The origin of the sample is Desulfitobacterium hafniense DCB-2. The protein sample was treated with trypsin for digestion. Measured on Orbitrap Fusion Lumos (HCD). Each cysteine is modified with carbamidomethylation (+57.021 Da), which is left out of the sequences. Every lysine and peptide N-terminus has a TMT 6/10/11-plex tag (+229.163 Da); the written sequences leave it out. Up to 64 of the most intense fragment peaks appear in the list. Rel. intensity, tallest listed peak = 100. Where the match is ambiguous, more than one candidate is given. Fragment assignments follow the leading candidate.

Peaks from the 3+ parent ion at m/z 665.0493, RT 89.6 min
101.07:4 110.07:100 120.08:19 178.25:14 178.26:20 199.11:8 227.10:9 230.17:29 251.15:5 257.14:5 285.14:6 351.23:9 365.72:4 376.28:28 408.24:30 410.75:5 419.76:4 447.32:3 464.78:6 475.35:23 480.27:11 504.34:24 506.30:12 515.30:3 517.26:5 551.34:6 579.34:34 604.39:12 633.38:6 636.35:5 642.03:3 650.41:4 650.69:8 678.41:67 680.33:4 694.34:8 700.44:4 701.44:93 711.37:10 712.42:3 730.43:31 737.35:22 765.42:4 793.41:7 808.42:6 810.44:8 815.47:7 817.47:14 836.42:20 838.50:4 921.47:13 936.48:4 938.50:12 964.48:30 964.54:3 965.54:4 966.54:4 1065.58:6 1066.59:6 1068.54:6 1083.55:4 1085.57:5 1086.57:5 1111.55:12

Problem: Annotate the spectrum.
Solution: 376.28 -> y1, 447.32 -> y2, 504.34 -> y3, 633.38 -> y4, 730.43 -> y5, 365.72 -> y5^2, 817.47 -> y6, 964.54 -> y7, 1065.58 -> y8, 480.27 -> b2, 579.34 -> b3, 678.41 -> b4, 815.47 -> b5, 408.24 -> b5^2, 464.78 -> b6^2, 515.30 -> b7^2, 712.42 -> y5-H2O, 506.30 -> b7-H2O^2, 551.34 -> a3, 650.41 -> a4, 199.11 -> internal-PE-CO, 227.10 -> internal-PE, 251.15 -> internal-HL, 110.07 -> imm H, 120.08 -> imm F, 230.17 -> whole tag, 965.54 -> y7 isotope, 966.54 -> y7 2nd isotope, 1066.59 -> y8 isotope

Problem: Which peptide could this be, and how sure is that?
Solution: SYVVHLTFSPEGAK [high, 99%]

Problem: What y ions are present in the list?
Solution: y1, y2, y3, y4, y5, y6, y7 and y8.